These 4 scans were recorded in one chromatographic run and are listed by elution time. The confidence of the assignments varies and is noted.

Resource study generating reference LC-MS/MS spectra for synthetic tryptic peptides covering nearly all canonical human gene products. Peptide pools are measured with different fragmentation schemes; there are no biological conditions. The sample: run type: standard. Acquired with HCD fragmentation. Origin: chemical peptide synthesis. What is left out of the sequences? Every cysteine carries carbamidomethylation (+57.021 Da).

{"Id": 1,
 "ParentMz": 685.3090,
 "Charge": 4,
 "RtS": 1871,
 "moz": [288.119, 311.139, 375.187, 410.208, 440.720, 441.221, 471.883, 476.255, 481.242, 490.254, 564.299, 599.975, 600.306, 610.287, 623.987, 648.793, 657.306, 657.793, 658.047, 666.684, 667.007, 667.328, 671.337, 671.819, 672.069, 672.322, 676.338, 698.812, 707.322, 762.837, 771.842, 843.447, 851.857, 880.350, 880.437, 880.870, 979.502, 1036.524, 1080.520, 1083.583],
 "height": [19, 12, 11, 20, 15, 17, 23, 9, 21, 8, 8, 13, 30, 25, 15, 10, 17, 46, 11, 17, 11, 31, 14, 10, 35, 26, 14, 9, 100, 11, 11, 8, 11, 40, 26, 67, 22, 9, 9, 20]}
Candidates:
#1 FLRSFNDVGCEPCQCNLHGSVNK 0.60
Assignments: 440.720 b7++, 471.883 y12+++, 490.254 b8++, 698.812 y12-NH3++, 707.322 y12++, 762.837 y13-H2O++, 771.842 y13++, 851.857 y14++, 880.437 b7, 979.502 b8, 1036.524 b9

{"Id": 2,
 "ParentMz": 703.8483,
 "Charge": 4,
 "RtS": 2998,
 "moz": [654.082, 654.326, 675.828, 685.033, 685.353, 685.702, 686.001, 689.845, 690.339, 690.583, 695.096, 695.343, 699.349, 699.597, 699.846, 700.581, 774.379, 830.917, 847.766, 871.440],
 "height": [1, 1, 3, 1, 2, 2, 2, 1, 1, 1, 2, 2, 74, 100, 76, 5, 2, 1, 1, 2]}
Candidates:
#1 EAAGPHEAFNKLWELCCQWLKPK 0.60
Assignments: 699.349 p-H2O++++, 699.597 p-NH3++++, 699.846 p-NH3++++ 13C, 774.379 y11++, 830.917 y12++, 847.766 y20+++, 871.440 y21+++

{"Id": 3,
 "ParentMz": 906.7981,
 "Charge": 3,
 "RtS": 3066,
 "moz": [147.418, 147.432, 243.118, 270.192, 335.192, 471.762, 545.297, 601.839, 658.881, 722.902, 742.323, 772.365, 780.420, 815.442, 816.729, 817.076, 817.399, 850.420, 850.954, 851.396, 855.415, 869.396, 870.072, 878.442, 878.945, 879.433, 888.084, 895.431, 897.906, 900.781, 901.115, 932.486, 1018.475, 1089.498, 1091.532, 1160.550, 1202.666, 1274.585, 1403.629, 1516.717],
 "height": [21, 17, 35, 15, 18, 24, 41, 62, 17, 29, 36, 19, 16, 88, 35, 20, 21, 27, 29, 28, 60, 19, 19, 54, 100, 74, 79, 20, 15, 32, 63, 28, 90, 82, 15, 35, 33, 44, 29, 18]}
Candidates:
#1 LRPVFSNQFLLENAAYLDYESTK 0.99
Assignments: 270.192 b2, 335.192 y3, 471.762 b8++, 545.297 b9++, 601.839 b10++, 722.902 b12++, 742.323 y6, 815.442 b14++, 850.954 b15++, 855.415 y7, 900.781 p-H2O+++, 901.115 p-NH3+++, 932.486 b16++, 1018.475 y8, 1089.498 y9, 1160.550 y10, 1202.666 b10, 1274.585 y11, 1403.629 y12, 1516.717 y13

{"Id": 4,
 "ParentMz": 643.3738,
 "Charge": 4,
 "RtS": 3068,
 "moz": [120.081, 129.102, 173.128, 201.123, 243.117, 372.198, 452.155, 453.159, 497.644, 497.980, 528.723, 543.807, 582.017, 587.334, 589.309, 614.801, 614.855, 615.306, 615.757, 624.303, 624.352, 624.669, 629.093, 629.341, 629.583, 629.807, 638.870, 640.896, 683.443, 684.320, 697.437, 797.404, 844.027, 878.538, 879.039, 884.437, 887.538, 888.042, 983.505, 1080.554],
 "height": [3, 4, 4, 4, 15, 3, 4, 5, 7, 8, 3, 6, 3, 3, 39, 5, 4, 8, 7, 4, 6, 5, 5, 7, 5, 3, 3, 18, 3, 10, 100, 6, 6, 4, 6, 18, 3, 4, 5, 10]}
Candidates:
#1 RVFGLLERPVLLPPVSIDTASYK 0.90
Assignments: 120.081 b2-NH3++, 129.102 y1-H2O, 173.128 SI-CO internal, 201.123 SI internal, 497.644 b13+++, 497.980 b13+++ 13C, 589.309 y11++, 638.870 p-H2O++++, 640.896 b11++, 684.320 y6, 697.437 b12++, 797.404 y7, 844.027 b15++, 878.538 b16-H2O++, 879.039 b16-H2O++ 13C, 884.437 y8, 887.538 b16++, 888.042 b16++ 13C, 983.505 y9, 1080.554 y10